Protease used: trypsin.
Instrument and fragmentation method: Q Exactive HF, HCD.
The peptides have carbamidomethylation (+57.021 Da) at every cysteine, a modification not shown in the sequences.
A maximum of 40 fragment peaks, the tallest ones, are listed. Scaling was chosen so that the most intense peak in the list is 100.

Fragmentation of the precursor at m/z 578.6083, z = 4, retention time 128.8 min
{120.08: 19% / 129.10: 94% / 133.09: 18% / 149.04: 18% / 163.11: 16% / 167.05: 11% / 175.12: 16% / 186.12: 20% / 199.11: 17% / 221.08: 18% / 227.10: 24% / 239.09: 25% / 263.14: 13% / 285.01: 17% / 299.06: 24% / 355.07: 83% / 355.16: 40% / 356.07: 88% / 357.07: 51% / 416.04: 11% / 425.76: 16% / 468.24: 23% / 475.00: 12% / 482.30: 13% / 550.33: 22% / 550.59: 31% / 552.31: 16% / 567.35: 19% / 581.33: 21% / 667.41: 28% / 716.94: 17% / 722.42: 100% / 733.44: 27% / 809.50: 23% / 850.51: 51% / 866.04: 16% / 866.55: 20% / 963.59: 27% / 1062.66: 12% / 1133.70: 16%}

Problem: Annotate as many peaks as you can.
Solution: 175.12 -> y1, 552.31 -> y4, 722.42 -> y6, 850.51 -> y7, 425.76 -> y7 2+, 963.59 -> y8, 482.30 -> y8 2+, 1062.66 -> y9, 1133.70 -> y10, 567.35 -> y10 2+, 667.41 -> y12 2+, 716.94 -> y13 2+, 809.50 -> y15 2+, 866.04 -> y16 2+, 733.44 -> y20 3+, 550.33 -> y20 4+, 468.24 -> b4, 581.33 -> b5, 355.16 -> int PEQ, 550.59 -> y20 4+ M+1, 866.55 -> y16 2+ M+1

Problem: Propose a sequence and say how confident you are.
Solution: IPEQILGKVSIAVIKGLTYLR
Reliability: 99%
Other possibilities: none